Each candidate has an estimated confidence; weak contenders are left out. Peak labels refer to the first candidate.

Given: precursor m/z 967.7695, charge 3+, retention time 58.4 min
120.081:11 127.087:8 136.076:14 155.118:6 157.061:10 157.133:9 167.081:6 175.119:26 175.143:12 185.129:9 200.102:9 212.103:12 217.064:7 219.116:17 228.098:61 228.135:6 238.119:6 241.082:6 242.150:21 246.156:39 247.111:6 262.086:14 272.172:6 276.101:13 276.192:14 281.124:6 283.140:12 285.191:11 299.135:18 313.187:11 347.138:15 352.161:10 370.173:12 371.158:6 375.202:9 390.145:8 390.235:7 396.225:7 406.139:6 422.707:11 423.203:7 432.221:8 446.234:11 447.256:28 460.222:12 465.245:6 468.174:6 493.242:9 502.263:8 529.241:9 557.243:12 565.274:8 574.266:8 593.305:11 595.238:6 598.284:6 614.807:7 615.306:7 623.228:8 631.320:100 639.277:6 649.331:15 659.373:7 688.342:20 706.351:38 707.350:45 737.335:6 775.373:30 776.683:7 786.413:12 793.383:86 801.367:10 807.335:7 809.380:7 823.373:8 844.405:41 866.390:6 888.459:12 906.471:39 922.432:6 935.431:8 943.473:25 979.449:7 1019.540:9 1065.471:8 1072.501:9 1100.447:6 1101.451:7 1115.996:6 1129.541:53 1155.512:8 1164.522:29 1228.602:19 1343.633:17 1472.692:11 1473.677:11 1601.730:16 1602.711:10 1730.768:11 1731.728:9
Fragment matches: y1 +R at 175.12, y2 +A at 246.16, y3 +E at 375.20, y4 +A at 446.23, y5 +F at 593.31, y6 +N at 707.35, y7 +H at 844.41, y7 2+ at 422.71, y8 +V at 943.47, y10 +GE at 1129.54, y10 2+ at 565.27, y11 +V at 1228.60, y11 2+ at 614.81, y12 +D at 1343.63, y14 +EE at 1601.73, y14 2+ at 801.37, y15 +E at 1730.77, y16 2+ +L at 922.43, y17 2+ +N at 979.45, y19 2+ +GD at 1065.47, y20 2+ +T at 1116.00, y21 2+ +P at 1164.52, b2 +LA at 185.13, b3 +G at 242.15, b4 +A at 313.19, b5 +M[+15.9949] at 460.22, b6 +N at 574.27, y21-H2O 2+ at 1155.51, b5-CH4SO at 396.23, b6-NH3 at 557.24, a2 at 157.13, a4 at 285.19, internal AGA at 200.10, internal GAM[+15.9949] at 276.10, internal AGAM[+15.9949] at 347.14, internal NPTG at 370.17, internal PTGD at 371.16, internal GAM[+15.9949]N at 390.15, internal PTGDNL at 598.28, F immonium at 120.08, y11 2+ isotope at 615.31
Best match: LAGAM[+15.9949]NPTGDNLEEEDVGEVHNFAEAR
ID confidence: very high, 99%
Intensity explained: 42%
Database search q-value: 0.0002
Protein's organism: Salpingoeca rosetta
Precursor neutral mass: 2900.287 Da

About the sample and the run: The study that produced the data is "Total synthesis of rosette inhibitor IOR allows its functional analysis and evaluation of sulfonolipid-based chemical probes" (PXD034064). The protein sample was treated with trypsin for digestion.